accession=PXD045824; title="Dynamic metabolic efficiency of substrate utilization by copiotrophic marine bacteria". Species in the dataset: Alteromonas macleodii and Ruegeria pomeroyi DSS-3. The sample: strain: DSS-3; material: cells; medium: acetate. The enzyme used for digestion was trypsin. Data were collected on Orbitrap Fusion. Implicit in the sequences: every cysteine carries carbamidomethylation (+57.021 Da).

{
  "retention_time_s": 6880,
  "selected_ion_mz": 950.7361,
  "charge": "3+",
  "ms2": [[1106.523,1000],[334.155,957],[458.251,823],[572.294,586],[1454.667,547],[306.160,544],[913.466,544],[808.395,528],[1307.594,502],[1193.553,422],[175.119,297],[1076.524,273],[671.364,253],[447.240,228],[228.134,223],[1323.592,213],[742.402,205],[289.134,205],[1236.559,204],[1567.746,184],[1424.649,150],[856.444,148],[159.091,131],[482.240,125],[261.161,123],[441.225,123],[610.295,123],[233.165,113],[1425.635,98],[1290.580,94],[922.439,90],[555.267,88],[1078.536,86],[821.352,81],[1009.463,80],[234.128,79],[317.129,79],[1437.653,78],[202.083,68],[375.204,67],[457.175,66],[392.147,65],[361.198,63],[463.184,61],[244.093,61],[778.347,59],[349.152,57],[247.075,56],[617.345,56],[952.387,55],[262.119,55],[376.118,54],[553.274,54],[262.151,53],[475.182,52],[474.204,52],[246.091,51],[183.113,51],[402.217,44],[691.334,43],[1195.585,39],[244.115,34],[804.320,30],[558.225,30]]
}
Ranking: {"LNMDEFAMGSSNETSCYGNAVNPWR": 0.99}
Intensity explained: 40%
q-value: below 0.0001
Organism: Ruegeria pomeroyi
Stretches of unproven order: L1-N2, M3-D4, E5-A7, G9-E13
Interpreted peaks: [(159.09, "immonium W"), (175.12, "y1"), (228.13, "b2"), (361.20, "y2"), (376.12, "internal-MDE"), (392.15, "internal-DEF"), (441.23, "y3-NH3"), (457.18, "b4-NH3"), (458.25, "y3"), (463.18, "internal-DEFA"), (474.20, "b4"), (555.27, "y4-NH3"), (572.29, "y4"), (671.36, "y5"), (742.40, "y6"), (804.32, "b7-NH3"), (821.35, "b7"), (856.44, "y7"), (913.47, "y8"), (952.39, "b8"), (1076.52, "y9"), (1236.56, "y10"), (1323.59, "y11"), (1424.65, "y12")]
Probable second peptide in the scan: WFIFNSPSNPTGAGYSR [z=2] - y2 262.15, b2 334.16, b3 447.24, y4 482.24, y5 553.27, y6 610.30, y8 808.40, y9 922.44, y11 1106.52, y12 1193.55, y13 1307.59, y14 1454.67, y15 1567.75